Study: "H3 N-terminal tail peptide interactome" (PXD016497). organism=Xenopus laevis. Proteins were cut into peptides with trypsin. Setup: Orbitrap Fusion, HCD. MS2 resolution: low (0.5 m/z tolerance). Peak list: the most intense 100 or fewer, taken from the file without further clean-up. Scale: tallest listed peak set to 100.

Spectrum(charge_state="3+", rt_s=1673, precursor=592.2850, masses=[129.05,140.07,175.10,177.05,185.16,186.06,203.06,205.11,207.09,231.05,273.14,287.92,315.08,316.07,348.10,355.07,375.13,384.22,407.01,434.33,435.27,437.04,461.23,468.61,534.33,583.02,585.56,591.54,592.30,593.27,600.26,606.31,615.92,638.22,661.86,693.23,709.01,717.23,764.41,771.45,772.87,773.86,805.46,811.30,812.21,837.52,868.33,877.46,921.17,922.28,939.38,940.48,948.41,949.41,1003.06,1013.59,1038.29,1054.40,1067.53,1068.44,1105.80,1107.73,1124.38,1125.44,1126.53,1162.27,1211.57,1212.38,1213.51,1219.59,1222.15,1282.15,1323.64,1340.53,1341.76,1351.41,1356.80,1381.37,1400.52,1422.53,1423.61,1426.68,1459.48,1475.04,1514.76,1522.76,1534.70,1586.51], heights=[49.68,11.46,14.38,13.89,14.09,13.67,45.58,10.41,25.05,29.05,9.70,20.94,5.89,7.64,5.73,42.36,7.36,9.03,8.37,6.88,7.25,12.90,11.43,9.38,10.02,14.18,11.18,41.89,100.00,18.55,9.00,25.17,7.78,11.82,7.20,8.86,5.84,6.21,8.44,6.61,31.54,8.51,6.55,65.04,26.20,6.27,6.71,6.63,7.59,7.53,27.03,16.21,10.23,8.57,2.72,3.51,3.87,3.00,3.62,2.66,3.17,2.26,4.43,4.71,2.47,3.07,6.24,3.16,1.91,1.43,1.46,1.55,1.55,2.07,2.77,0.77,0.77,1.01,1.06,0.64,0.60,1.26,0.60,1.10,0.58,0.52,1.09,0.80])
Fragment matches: y1 175.10 | y3 437.04 | y4 600.26 | y6 811.30 | y7 939.38 | y8 1067.53 | y8++ 534.33 | y9 1124.38 | y10 1211.57 | y10++ 606.31 | y11 1340.53 | y13++ 772.87 | y14++ 837.52 | b2 231.05 | b3 287.92 | b7++ 355.07 | y11-NH3 1323.64 | y11-H2O++ 661.86 | a2 203.06 | y6 M+1 812.21 | y7 M+1 940.48 | y8 M+1 1068.44 | y10 M+1 1212.38
Top hit: TEGFESGKQPNYYVR
Estimated confidence: 99%
Lower-ranked matches: -
PTMs: none | Formula: C79H115N21O26 | Bond coverage: 12 of 14 | Precursor neutral mass: 1773.833 Da | Order not shown by the fragments: P10-N11, Y13-V14